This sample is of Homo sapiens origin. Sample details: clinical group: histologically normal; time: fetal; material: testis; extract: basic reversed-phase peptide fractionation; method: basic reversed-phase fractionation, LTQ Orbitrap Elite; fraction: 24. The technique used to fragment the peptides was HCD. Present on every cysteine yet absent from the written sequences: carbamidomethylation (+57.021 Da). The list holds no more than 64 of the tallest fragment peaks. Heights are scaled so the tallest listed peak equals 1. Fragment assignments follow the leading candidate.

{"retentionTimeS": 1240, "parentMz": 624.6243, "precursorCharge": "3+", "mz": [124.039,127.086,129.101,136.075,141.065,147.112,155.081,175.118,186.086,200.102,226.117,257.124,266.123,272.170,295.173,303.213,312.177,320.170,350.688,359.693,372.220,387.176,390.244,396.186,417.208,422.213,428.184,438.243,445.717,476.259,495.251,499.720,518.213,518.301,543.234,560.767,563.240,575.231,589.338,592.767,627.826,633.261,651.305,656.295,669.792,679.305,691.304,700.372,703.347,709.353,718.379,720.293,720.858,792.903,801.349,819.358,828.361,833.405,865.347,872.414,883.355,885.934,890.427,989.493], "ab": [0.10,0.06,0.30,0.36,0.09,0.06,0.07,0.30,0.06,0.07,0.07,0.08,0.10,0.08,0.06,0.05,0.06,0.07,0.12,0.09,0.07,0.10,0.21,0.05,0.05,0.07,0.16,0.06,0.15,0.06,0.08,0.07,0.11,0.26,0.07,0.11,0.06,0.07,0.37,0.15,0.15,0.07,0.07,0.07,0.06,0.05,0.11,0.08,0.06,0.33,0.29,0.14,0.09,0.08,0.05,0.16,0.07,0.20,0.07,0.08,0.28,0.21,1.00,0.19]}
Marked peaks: 175.118 (y1 +R), 303.213 (y2 +K), 390.244 (y3 +S), 518.301 (y4 +Q), 589.338 (y5 +A), 295.173 (y5^2), 718.379 (y6 +E), 359.693 (y6^2), 833.405 (y7 +D), 417.208 (y7^2), 890.427 (y8 +G), 445.717 (y8^2), 989.493 (y9 +V), 495.251 (y9^2), 633.261 (b6), 720.293 (b7 +S), 883.355 (b8 +Y), 700.372 (y6-H2O), 350.688 (y6-H2O^2), 872.414 (y8-H2O), 141.065 (b2-CH4SO), 656.295 (b7-CH4SO), 819.358 (b8-CH4SO), 865.347 (b8-H2O), 186.086 (GQ internal), 200.102 (AQ internal), 136.075 (imm. Y)
What it could be:
1. GM[Oxidation]GQKDSYVGDEAQSKR, confident
Mods: oxidation on M2; Molecular formula: C75H122N24O30S; Intensity explained: 58%; Cleavages seen: 11 of 16